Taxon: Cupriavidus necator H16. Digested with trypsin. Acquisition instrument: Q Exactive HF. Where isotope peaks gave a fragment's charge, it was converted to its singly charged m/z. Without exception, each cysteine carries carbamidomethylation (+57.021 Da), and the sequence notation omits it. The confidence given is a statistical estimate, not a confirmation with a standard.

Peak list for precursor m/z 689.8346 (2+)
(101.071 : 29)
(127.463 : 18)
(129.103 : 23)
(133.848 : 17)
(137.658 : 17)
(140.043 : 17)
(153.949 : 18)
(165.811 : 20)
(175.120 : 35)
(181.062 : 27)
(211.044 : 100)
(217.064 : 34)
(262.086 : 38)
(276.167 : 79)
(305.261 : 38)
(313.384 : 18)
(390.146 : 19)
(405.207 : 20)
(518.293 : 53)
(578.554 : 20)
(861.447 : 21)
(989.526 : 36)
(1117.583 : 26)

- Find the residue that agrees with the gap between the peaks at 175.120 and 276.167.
  The residue mass of threonine (T) is 101.048, which matches the gap of 101.047.

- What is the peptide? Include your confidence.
  M(ox)NQQETILETR
Estimated confidence: near certain, 99%

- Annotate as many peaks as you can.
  [(175.120, "y1 +R"), (276.167, "y2 +T"), (405.207, "y3 +E"), (518.293, "y4 +L"), (989.526, "y8"), (1117.583, "y9 +Q"), (262.086, "b2 +M(ox)N"), (390.146, "b3 +Q"), (101.071, "Imm-Q")]

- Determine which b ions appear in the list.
  b2 and b3.

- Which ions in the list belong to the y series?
  y1, y2, y3, y4, y8 and y9.

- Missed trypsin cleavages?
  No missed sites.